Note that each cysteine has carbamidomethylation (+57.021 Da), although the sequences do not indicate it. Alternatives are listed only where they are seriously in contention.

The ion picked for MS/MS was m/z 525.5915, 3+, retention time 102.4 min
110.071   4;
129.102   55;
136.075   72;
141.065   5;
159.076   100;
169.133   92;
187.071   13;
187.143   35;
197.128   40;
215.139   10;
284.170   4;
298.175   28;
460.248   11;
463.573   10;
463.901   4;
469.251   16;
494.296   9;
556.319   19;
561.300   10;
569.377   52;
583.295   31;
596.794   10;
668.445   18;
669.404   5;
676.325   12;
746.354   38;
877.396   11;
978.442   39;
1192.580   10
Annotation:
mz,ion
284.170,y2
469.251,y4
583.295,y5
746.354,y6
877.396,y7
978.442,y8
1192.580,y10
596.794,y10++
463.573,y12+++
187.071,b2
129.102,y1-H2O
159.076,a2
169.133,int PV-CO
187.143,int TL-CO
197.128,int PV
215.139,int TL
298.175,int PVT
110.071,imm. H
136.075,imm. Y
Interpretation: DAPVTLTMYNGQHK
Est. probability: 0.99
Alternatives: none found
Mods: none; Theoretical neutral mass: 1573.7559 Da; Matched intensity: 81%; Bond coverage: 8 of 13; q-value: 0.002; Taxon: Pseudomonas putida; Neutral mass: 1573.753 Da; Residues the ladder does not order: D1-A2, P3-V4, T5-L6, G11-Q12, H13-K14

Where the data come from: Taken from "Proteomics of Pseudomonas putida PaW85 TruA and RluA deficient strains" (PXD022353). Material from Pseudomonas putida KT2440 was analysed. The sample: strain: PaW85 (KT2440 isogenic); material: whole cells; genotype: rluA deletion; medium: M9 glucose + casamino acids; time: mid-log phase. Digestion protease: trypsin. Mass spectrometer used: LTQ Orbitrap XL.